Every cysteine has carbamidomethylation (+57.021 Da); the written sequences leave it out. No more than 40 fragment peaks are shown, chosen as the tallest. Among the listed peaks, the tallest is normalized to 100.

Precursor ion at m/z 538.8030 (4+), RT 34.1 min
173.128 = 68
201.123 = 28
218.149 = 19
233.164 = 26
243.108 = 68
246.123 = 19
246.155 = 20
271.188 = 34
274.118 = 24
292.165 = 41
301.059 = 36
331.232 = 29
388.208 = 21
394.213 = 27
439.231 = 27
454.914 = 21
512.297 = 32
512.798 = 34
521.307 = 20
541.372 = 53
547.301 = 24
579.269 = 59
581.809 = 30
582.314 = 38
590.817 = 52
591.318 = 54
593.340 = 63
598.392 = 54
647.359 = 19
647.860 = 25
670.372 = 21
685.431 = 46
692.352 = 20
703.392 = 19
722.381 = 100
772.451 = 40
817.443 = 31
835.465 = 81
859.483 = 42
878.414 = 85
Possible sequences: {"YKFPHLVHASISSSGPLLAK": "99%"}
Molecular formula: C101H158N26O26
Matched intensity: 45%
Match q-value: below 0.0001
Neutral mass: 2151.183 Da
Stretches of unproven order: Y1-K2, P4-A9, P16-L17, A19-K20
Fragment annotation:
b10++ iso1 591.32
y6+ 598.39
y5+ 541.37
b10++ 590.82
y7+ 685.43
y9+ 859.48
b2+ 292.17
y8+ 772.45
b10-H2O++ iso1 582.31
y5++ 271.19
b10-H2O++ 581.81
y3+ 331.23
y2-NH3+ 201.12
b3+ 439.23
b10+++ 394.21
b11++ iso1 647.86
b9++ 547.30
y11-H2O++ 521.31
b11++ 647.36
y2+ 218.15

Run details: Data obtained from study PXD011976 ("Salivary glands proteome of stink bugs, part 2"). Sample species: Nezara viridula. Recorded for this sample: material: salivary glands; sex and stage: mature female; extract: soluble protein extract, trypsin digest. Digestion of the proteins employed trypsin. For these measurements the instrument was Q Exactive Plus.